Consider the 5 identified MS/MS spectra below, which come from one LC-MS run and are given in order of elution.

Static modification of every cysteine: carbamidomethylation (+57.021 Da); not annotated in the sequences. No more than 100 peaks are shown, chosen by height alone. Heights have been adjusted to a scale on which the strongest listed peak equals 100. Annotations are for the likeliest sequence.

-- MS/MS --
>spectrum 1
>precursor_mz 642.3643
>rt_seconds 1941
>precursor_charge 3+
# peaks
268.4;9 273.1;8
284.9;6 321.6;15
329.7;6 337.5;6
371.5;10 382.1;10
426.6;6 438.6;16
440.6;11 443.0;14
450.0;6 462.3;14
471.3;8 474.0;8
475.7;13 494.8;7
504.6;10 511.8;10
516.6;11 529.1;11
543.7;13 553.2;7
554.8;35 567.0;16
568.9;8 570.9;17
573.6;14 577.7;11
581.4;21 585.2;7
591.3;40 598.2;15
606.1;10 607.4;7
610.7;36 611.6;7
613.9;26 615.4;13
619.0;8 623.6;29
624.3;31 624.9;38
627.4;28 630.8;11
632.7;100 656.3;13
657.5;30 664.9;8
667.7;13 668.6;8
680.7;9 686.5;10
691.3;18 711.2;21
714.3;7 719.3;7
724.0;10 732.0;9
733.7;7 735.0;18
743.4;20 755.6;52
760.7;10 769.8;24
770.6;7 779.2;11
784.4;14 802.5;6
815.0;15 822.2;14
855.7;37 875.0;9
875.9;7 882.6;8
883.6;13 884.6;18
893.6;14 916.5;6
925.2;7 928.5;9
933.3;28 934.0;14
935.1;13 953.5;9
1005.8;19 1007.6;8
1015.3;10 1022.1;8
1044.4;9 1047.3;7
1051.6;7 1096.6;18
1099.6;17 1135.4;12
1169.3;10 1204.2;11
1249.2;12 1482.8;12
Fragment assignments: y9²⁺ at 516.6, b10²⁺ at 554.8, b5 at 567.0, y10²⁺ at 573.6, y5 at 591.3, y11²⁺ at 623.6, b12²⁺ at 667.7, b13²⁺ at 711.2, y13-H2O²⁺ at 719.3, b14²⁺ at 760.7, b7 at 779.2, b15-H2O²⁺ at 802.5, y8 at 933.3
Candidates, best first:
- IEKVPIVNVDNISVTER | 99%
Modifications: none
Mass error: +4.2 ppm
Backbone bonds with an ion: 9 of 16
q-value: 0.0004

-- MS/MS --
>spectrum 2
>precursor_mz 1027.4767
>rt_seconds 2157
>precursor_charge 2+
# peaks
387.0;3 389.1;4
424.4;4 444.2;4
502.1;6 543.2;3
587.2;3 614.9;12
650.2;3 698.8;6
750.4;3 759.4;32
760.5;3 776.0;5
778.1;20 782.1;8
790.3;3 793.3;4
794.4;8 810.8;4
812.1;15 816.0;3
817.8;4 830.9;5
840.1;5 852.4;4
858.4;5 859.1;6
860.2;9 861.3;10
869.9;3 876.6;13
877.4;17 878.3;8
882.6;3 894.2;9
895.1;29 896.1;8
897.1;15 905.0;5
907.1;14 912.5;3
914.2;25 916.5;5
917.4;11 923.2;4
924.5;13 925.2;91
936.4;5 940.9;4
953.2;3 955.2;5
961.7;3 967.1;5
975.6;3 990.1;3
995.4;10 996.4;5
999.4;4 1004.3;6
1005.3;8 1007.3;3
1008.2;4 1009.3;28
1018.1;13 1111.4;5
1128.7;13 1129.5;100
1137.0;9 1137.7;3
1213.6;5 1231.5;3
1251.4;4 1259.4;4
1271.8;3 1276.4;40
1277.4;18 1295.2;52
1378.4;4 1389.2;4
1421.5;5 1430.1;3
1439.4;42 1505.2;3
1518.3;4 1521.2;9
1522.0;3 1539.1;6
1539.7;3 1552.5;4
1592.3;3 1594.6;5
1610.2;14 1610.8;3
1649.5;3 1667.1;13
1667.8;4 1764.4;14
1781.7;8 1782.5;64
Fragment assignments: y4 at 444.2, b4 at 502.1, a5 at 587.2, b5 at 614.9, y7 at 759.4, y7 iso1 at 760.5, b6 at 778.1, y8 at 860.2, a7 at 897.1, b7-H2O at 907.1, y16²⁺ at 914.2, y9 at 917.4, b7 at 925.2, b8-H2O at 1004.3, b8-NH3 at 1005.3, precursor-H2O²⁺ at 1018.1, y11-H2O at 1111.4, y11 at 1129.5, y12-NH3 at 1259.4, y12 at 1276.4, b11 at 1295.2, y13-H2O at 1421.5, y13 at 1439.4, y14 at 1552.5, b16-H2O at 1764.4, b16 at 1782.5
Candidates, best first:
- LICDIYM[+15.9949]PDGTPFAGDPR | 99%
Modifications: oxidation on M7
Mass error: +5.0 ppm
Backbone bonds with an ion: 10 of 17
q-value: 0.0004

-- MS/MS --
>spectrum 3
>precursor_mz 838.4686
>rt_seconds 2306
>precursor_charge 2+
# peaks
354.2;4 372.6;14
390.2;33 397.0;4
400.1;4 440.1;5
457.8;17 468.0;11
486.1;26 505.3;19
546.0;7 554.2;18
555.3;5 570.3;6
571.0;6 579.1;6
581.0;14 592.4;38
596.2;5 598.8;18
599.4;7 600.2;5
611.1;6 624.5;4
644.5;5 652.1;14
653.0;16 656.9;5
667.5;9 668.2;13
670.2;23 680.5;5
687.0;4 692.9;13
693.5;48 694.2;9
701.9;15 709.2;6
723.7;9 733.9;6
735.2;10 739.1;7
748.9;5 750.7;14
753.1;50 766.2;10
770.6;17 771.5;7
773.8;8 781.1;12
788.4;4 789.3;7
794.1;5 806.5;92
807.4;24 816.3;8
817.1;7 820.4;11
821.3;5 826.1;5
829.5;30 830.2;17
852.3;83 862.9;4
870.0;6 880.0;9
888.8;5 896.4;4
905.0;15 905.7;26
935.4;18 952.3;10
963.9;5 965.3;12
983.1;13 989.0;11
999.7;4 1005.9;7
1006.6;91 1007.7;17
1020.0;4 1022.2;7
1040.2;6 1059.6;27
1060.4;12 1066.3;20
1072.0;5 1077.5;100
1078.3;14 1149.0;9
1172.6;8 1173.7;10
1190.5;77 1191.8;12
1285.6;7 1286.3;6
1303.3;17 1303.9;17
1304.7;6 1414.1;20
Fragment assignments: y3 at 390.2, b5 at 486.1, y4 at 505.3, y5 at 592.4, b6 at 599.4, b7 at 670.2, y6 at 693.5, y13²⁺ at 701.9, y7-H2O at 788.4, y7 at 806.5, y7 iso1 at 807.4, precursor-H2O²⁺ at 829.5, b9-H2O at 852.3, y8 at 905.7, y9 at 1006.6, y9 iso1 at 1007.7, y10-H2O at 1059.6, y10 at 1077.5, y11-H2O at 1172.6, y11 at 1190.5, y12-H2O at 1285.6, y12 at 1303.9
Candidates, best first:
- SGEVLLATVLTSDKSR | 99%
Modifications: none
Mass error: +4.4 ppm
Backbone bonds with an ion: 11 of 15
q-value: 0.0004

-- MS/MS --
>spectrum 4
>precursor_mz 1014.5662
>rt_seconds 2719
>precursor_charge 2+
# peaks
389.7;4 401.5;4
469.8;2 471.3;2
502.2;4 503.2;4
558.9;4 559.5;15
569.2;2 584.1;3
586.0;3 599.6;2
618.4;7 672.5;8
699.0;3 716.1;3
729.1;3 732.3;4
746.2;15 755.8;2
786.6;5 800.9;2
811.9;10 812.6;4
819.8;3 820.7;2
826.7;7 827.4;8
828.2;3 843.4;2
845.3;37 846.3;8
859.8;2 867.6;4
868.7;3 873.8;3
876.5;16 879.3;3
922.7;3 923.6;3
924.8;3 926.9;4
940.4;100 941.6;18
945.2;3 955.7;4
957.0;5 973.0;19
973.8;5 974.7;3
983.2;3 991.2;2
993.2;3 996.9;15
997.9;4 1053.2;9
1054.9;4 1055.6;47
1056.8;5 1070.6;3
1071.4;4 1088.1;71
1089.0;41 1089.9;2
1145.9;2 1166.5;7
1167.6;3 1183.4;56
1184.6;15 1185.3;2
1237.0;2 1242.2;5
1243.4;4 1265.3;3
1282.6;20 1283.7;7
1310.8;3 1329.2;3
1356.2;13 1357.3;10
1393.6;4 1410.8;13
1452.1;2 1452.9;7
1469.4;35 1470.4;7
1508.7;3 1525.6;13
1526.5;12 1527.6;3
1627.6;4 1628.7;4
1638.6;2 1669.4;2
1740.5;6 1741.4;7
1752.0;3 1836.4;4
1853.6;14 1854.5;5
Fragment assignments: y4 at 502.2, b4 at 503.2, y6 at 672.5, b6-NH3 at 729.1, b6 at 746.2, b7-H2O at 827.4, y8 at 843.4, b7 at 845.3, b7 iso1 at 846.3, y16²⁺ at 876.5, y9 at 940.4, y9 iso1 at 941.6, y10 at 1055.6, y10 iso1 at 1056.8, b9-NH3 at 1071.4, y11-NH3 at 1166.5, y11-NH3 iso1 at 1167.6, y11 at 1183.4, y11 iso1 at 1184.6, y12 at 1282.6, y12 iso1 at 1283.7, b12 at 1356.2, b12 iso1 at 1357.3, y13-NH3 at 1393.6, y13 at 1410.8, b13 at 1469.4, b13 iso1 at 1470.4, y14 at 1525.6, b15 at 1627.6, b15 iso1 at 1628.7, y15 at 1638.6, b17 at 1853.6, b17 iso1 at 1854.5
Candidates, best first:
- YILLDQVQDPGNLGTIIR | 99%
Modifications: none
Mass error: +6.3 ppm
Backbone bonds with an ion: 14 of 17
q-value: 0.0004

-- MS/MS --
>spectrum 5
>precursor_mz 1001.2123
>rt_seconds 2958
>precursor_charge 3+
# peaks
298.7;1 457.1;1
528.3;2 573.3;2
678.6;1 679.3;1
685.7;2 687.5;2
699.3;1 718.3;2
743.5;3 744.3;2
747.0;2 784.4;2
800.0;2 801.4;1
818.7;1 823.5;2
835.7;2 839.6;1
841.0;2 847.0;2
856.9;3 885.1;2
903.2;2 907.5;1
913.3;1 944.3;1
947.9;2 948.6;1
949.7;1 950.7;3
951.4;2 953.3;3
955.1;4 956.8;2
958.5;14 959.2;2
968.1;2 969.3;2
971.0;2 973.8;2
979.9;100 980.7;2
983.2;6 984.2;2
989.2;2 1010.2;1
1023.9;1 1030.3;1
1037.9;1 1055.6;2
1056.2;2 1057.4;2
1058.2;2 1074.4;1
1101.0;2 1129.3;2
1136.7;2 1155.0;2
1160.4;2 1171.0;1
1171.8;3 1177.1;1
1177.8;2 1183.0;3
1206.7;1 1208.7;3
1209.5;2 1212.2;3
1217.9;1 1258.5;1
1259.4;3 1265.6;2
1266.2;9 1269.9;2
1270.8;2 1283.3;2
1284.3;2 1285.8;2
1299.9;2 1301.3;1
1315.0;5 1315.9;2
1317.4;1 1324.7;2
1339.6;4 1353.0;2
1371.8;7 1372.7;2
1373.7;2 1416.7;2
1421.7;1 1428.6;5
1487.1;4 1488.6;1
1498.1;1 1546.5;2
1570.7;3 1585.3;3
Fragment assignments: b14-H2O²⁺ at 784.4, y22³⁺ at 856.9, y9 at 1055.6, y11 at 1269.9, y11 iso1 at 1270.8, b24²⁺ at 1371.8
Candidates, best first:
- M[+15.9949]GNDRVTIQNLEVVM[+15.9949]VDVEKNVILIK | 90%
Modifications: oxidation on M1 and oxidation on M15
Mass error: +5.4 ppm
Backbone bonds with an ion: 4 of 25
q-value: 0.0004

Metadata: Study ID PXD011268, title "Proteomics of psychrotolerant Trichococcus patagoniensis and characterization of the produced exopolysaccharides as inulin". Origin (species): Trichococcus patagoniensis. Experimental condition: strain: DSM 18806T; material: cells; treatment: growth at 30 °C; extract: French press lysate, in-gel tryptic digest; fraction: gel slice c. The sample was digested using trypsin. Run on LTQ Orbitrap, fragmented with CID. MS2 resolution: low (0.5 m/z tolerance).